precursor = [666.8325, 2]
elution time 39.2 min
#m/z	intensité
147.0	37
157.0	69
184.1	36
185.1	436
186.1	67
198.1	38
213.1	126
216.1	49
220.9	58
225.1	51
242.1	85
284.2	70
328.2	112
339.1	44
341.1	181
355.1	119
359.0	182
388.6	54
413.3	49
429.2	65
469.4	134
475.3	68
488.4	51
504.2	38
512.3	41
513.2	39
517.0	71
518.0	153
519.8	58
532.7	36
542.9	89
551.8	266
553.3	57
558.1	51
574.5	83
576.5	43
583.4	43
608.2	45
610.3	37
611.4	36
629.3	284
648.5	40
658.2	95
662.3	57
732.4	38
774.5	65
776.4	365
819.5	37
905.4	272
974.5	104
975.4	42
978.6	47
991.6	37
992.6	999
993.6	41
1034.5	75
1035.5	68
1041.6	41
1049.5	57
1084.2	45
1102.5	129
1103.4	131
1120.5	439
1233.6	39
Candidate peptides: {"VLQSEFC(+57.02)NAVR(+10.01)": "99%"}
Modifications: carbamidomethylation on C7 and a heavy SILAC label on R11
Calculated monoisotopic mass: 1331.6531 Da
Mass error: -2.0 ppm
Share of listed intensity explained: 61%
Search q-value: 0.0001
Protein match: Protein lin-7 homolog C (LIN7C, Q9NUP9)
Protein positions: 41-51
Protein's organism: Homo sapiens
Measured neutral mass: 1331.650 Da
Order not shown by the fragments: V10-R11
Peak identities:
185.1,y1 or a2
213.1,b2
284.2,y2
341.1,b3
355.1,y3
469.4,y4
551.8,y9-H2O^2
629.3,y5
776.4,y6
905.4,y7
974.5,y8-H2O
992.6,y8
993.6,y8 isotope
1049.5,b9
1102.5,y9-H2O
1103.4,y9-NH3
1120.5,y9
1233.6,y10

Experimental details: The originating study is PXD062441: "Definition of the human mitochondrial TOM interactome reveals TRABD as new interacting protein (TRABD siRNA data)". Origin (species): Homo sapiens. Sample conditions: strain: HEK293 Flp-In T-REx; material: whole cell lysate; medium: SILAC DMEM high glucose with 10% dialyzed FBS; time: 72 h after siRNA transfection; silac mix: TRABD siRNA versus non-targeting siRNA. Protein cleavage by trypsin. Run on Orbitrap Ascend, fragmented with HCD. The fragment scans are low resolution (about ±0.5 m/z).